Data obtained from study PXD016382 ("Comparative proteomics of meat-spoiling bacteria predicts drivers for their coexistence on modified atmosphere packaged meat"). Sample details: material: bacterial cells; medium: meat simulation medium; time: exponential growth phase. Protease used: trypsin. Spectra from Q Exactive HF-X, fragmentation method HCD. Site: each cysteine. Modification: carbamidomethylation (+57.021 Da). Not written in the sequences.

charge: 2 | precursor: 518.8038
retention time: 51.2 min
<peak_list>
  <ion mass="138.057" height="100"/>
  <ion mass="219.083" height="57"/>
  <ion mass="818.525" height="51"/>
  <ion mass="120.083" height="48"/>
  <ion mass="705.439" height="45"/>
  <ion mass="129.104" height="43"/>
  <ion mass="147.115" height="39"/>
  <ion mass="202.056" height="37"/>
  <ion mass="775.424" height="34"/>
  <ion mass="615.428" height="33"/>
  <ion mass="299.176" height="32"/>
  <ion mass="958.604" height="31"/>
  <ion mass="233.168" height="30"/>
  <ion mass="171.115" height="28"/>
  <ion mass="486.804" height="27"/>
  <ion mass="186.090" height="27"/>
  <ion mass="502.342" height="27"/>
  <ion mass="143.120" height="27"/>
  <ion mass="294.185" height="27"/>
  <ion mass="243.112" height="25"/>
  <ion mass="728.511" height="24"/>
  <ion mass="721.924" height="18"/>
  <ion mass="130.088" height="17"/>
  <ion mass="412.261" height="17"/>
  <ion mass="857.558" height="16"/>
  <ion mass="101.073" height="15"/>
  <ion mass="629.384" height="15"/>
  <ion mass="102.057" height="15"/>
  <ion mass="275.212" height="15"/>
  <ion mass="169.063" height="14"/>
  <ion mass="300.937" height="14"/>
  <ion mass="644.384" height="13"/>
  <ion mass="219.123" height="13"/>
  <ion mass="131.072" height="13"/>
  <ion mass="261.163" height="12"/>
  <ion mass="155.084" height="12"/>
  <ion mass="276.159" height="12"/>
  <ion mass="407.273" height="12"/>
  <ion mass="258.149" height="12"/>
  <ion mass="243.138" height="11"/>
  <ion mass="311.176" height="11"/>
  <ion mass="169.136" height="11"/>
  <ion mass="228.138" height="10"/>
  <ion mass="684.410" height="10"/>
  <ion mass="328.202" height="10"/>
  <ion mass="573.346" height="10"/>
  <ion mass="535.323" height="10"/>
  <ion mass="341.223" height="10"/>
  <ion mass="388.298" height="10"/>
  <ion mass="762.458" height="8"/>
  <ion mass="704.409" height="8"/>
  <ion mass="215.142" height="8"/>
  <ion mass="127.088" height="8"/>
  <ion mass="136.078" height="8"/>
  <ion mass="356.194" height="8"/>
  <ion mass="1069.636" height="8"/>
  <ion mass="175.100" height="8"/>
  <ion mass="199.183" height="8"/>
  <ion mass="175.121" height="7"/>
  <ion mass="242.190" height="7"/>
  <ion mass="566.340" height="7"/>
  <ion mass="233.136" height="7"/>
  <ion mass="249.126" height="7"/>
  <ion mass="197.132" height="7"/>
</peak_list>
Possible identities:
* AM[Oxidation]IGQLIFK	very high, 99%
Mods: oxidation on M2; Elemental formula: C48H81N11O12S; Monoisotopic mass: 1035.5787 Da; Precursor mass error: +13.8 ppm; Share of listed intensity explained: 38%; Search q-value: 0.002; Order taken from the database: A1-M2, G4-L6
Interpreted peaks: [(147.12, "y1"), (294.19, "y2"), (407.27, "y3"), (705.44, "y6"), (818.53, "y7"), (219.08, "b2"), (129.10, "y1-H2O"), (130.09, "y1-NH3"), (502.34, "y4-H2O"), (155.08, "b2-CH4SO"), (566.34, "b6-CH4SO"), (486.80, "p-CH4SO(2+)"), (299.18, "int(IGQ)"), (412.26, "int(IGQL)"), (101.07, "immonium Q"), (120.08, "immonium F")]